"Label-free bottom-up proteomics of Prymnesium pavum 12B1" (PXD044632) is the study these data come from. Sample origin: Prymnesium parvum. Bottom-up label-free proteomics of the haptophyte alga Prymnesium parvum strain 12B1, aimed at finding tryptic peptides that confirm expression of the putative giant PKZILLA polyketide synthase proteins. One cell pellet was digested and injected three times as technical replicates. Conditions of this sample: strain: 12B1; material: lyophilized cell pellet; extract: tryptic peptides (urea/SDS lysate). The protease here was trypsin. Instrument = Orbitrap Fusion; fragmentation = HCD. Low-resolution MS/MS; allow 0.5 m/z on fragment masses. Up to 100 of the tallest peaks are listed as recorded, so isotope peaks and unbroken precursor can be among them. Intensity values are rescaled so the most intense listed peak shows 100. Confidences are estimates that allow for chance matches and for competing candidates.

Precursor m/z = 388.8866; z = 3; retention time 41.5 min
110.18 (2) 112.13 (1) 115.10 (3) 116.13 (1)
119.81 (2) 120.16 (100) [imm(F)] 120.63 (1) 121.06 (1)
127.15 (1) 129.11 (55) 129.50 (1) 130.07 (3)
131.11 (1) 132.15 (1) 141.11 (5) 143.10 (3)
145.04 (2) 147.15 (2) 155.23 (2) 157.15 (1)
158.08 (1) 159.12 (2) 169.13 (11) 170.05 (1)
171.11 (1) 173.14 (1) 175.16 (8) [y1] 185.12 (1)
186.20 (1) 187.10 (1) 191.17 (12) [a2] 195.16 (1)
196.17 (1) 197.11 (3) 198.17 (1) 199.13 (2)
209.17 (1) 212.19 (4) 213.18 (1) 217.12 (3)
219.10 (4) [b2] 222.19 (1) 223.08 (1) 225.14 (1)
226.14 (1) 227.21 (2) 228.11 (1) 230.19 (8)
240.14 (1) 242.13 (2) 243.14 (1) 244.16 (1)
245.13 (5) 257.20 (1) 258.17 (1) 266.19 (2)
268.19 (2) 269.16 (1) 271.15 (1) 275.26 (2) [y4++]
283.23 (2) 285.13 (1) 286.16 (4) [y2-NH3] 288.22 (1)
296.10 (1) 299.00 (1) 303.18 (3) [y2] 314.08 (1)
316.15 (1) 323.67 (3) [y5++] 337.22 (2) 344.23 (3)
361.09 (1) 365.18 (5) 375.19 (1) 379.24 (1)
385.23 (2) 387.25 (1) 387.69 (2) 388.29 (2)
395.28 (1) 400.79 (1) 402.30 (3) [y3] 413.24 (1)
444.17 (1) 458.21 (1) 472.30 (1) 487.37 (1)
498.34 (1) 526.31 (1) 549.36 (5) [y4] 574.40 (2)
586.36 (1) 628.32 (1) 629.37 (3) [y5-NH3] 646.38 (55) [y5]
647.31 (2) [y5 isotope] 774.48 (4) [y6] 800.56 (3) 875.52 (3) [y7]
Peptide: FAATKPFVQR (99%)
Mods: none
Calculated mass: 1163.6451 Da
Mass error: -6.1 ppm
Explained intensity: 52%
Bonds covered: 8 of 9
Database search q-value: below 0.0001
Species: Prymnesium parvum